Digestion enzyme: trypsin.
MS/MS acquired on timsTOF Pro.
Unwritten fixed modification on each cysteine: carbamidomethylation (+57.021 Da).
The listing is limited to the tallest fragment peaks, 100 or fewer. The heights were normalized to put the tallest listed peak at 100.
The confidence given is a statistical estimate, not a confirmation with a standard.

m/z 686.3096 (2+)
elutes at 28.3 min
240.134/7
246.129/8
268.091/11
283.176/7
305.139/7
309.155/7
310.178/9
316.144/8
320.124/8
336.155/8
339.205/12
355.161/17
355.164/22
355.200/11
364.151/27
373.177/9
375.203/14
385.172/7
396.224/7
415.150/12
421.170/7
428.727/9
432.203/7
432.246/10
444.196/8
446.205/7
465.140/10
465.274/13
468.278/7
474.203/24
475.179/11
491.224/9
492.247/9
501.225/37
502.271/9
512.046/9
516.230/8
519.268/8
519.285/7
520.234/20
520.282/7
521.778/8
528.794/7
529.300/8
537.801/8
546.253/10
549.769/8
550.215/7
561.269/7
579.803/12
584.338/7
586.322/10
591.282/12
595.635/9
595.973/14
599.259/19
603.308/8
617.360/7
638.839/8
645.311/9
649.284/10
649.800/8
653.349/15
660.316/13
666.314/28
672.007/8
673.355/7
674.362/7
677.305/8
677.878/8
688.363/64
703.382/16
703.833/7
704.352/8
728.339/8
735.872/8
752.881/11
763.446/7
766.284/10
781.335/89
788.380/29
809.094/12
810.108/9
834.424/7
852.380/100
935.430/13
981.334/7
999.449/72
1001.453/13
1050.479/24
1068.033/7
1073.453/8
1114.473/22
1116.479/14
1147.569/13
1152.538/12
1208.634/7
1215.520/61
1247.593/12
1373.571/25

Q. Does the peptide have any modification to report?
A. Yes. The peptide carries the following: oxidation on M8.

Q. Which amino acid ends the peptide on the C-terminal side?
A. K = lysine.

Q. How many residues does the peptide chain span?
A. Number of residues: 13.

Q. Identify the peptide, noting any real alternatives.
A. GVTDFADM[+15.9949]SDVAK
Match confidence: 0.99

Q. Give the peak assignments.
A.
240.134 → b3-H2O
355.161 → b4-H2O
364.151 → internal TDF
373.177 → b4
432.246 → y4
491.224 → y9-H2O++
492.247 → a5
519.285 → y5
520.234 → b5
591.282 → b6
599.259 → y11-H2O++
649.284 → y6-NH3
666.314 → y6
677.305 → precursor-H2O++
781.335 → y7
788.380 → y8-CH4SO
852.380 → y8
999.449 → y9
1050.479 → y10-CH4SO
1114.473 → y10
1215.520 → y11

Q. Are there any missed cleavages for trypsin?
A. No, none.

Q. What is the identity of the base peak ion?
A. m/z 852.380 corresponds to y8, i.e. the last 8 residues (ADMSDVAK), charge 1+.

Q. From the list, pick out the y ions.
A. y4, y5, y6, y7, y8, y9, y10 and y11.

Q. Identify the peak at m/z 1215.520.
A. The ion y11 accounts for m/z 1215.520: the last 11 residues (TDFADMSDVAK), charge 1+.